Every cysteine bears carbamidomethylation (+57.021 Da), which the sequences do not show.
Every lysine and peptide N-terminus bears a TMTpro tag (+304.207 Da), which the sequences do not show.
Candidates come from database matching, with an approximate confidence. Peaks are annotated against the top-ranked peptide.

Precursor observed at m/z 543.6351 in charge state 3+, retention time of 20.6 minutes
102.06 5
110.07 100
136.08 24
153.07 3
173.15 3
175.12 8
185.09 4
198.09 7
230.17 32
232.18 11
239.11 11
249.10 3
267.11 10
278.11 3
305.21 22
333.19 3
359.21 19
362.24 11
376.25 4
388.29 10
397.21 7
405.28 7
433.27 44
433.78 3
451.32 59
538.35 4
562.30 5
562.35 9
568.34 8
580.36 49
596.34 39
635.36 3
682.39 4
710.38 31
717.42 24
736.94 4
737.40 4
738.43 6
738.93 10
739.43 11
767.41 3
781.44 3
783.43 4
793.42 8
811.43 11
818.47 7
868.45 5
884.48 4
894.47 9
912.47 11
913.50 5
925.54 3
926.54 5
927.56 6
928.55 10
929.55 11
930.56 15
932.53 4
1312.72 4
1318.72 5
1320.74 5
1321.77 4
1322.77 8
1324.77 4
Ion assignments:
E immonium	102.06
H immonium	110.07
Y immonium	136.08
int TH	239.11
int HE-18	249.10
int HE	267.11
int YN	278.11
cleaved tag	305.21
y3(2+)	359.21
b1	362.24
a2	405.28
b2	433.27
y1	451.32
y2-18	562.35
a3	568.34
y2	580.36
b3	596.34
a4	682.39
b4	710.38
y3	717.42
a5	783.43
b5-18	793.42
b5	811.43
y4	818.47
a6	884.48
b6-18	894.47
b6	912.47
Peptide: GAYNTTHEK
Match probability: 99%
Monoisotopic mass: 1627.8815 Da | Mass error: +1.2 ppm | Bonds covered: 8 of 8 | Neutral mass: 1627.883 Da | Order taken from the database: none

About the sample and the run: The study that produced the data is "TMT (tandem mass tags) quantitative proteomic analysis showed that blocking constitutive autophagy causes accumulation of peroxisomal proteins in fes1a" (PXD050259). The sample originates from Arabidopsis thaliana. Conditions of this sample: material: seedlings; medium: MS solid medium. Digestion protease: trypsin. Instrument: Q Exactive HF, HCD.